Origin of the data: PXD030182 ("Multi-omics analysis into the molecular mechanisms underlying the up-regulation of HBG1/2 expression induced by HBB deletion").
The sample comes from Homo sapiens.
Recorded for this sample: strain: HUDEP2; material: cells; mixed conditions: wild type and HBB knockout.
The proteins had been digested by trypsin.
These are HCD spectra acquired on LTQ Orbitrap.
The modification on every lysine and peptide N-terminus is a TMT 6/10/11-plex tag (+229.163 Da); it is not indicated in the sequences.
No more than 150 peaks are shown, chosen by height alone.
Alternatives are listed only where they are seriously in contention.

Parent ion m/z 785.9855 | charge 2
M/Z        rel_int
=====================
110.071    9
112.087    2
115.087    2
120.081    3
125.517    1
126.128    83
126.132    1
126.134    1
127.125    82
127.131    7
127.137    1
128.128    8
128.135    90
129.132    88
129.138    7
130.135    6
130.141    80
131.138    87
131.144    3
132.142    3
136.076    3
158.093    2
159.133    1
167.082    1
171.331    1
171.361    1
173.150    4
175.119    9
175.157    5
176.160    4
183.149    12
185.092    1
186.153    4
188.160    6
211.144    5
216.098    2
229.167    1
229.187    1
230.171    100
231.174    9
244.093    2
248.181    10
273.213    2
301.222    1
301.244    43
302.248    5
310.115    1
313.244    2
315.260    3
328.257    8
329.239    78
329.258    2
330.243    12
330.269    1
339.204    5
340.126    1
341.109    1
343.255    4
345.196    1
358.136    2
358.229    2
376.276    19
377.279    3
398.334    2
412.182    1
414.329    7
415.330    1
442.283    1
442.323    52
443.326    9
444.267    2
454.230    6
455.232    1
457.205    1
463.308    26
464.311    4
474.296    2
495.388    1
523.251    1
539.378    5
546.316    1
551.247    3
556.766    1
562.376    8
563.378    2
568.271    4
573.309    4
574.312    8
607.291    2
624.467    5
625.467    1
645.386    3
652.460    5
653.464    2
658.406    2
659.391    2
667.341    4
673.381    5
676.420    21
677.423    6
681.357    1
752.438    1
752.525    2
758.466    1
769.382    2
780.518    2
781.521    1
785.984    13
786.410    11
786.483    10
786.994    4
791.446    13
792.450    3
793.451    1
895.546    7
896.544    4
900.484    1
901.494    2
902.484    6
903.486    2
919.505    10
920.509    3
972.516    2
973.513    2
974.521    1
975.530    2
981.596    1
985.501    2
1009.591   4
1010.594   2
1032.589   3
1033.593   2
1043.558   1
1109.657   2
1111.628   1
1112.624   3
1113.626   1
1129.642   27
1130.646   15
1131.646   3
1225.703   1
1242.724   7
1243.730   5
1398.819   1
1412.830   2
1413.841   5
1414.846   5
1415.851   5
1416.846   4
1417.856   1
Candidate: VLPIQDNVSK (confidence 0.99)
Molecular formula: C65[13C]8H125N15[15N]2O20
Monoisotopic mass: 1569.9496 Da
Explained intensity: 86%
Cleavages seen: 9 of 9
Observed mass: 1569.956 Da
Fragment ions: 126.128 reporter ion; 126.132 reporter ion; 126.134 reporter ion; 127.125 reporter ion; 127.131 reporter ion; 127.137 reporter ion; 128.128 reporter ion; 128.135 reporter ion; 129.132 reporter ion; 129.138 reporter ion; 130.135 reporter ion; 130.141 reporter ion; 131.138 reporter ion; 131.144 reporter ion; 132.142 reporter ion isotope; 183.149 int(LP-CO); 211.144 int(LP); 216.098 int(QD-CO); 230.171 whole tag; 231.174 whole tag isotope; 244.093 int(QD); 301.244 a1; 302.248 a1 isotope; 329.239 b1; 330.243 b1 isotope; 339.204 int(PIQ); 358.136 int(QDN); 376.276 y1; 377.279 y1 isotope; 414.329 a2; 415.330 a2 isotope; 442.323 b2; 443.326 b2 isotope; 454.230 int(PIQD); 455.232 int(PIQD) isotope; 457.205 int(QDNV); 463.308 y2; 464.311 y2 isotope; 539.378 b3; 562.376 y3; 563.378 y3 isotope; 568.271 int(PIQDN); 624.467 a4; 625.467 a4 isotope; 652.460 b4; 653.464 b4 isotope; 658.406 y4-H2O; 659.391 y4-NH3; 667.341 int(PIQDNV); 676.420 y4; 677.423 y4 isotope; 752.525 a5; 780.518 b5; 781.521 b5 isotope; 785.984 precursor++; 786.483 precursor++ isotope; 791.446 y5; 792.450 y5 isotope; 793.451 y5 2nd isotope; 895.546 b6; 896.544 b6 isotope; 901.494 y6-H2O; 902.484 y6-NH3; 903.486 y6-NH3 isotope; 919.505 y6; 920.509 y6 isotope; 981.596 a7; 1009.591 b7; 1010.594 b7 isotope; 1032.589 y7; 1033.593 y7 isotope; 1111.628 y8-H2O; 1112.624 y8-NH3; 1113.626 y8-NH3 isotope; 1129.642 y8; 1130.646 y8 isotope; 1131.646 y8 2nd isotope; 1225.703 y9-NH3; 1242.724 y9; 1243.730 y9 isotope